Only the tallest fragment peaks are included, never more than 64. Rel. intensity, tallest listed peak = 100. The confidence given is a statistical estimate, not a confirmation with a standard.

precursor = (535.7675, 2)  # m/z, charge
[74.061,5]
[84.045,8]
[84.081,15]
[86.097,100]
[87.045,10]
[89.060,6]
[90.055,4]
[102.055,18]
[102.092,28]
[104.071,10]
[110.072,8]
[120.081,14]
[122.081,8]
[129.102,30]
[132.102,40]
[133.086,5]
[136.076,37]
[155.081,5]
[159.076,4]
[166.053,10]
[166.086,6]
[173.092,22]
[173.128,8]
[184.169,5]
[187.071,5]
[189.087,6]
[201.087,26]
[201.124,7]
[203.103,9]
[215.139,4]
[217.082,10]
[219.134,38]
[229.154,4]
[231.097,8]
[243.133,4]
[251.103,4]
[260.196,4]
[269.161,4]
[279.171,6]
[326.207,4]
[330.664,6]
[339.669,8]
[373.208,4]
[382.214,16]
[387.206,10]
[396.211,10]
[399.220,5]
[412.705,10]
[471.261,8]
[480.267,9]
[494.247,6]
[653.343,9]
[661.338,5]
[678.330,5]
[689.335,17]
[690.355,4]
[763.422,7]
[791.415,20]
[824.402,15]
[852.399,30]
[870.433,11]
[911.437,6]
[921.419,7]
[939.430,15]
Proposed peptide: AEFRGGAYSL 90%
Formula: C48H71N13O15
Residues whose order the peaks leave open: A1-E2, F3-A7
Peak annotations:
mz,ion
84.05,imm(E-18)
86.10,imm(L/I)
102.06,imm(E)
120.08,imm(F)
132.10,y1
136.08,imm(Y)
173.09,a2
201.09,b2
201.12,y2-18
219.13,y2
251.10,YS internal
661.34,a7
689.34,b7
824.40,a8
852.40,b8
911.44,a9
921.42,b9-18
939.43,b9

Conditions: The sample was taken from Homo sapiens. The experiment did not involve protease digestion of the sample. These are HCD spectra acquired on Q Exactive.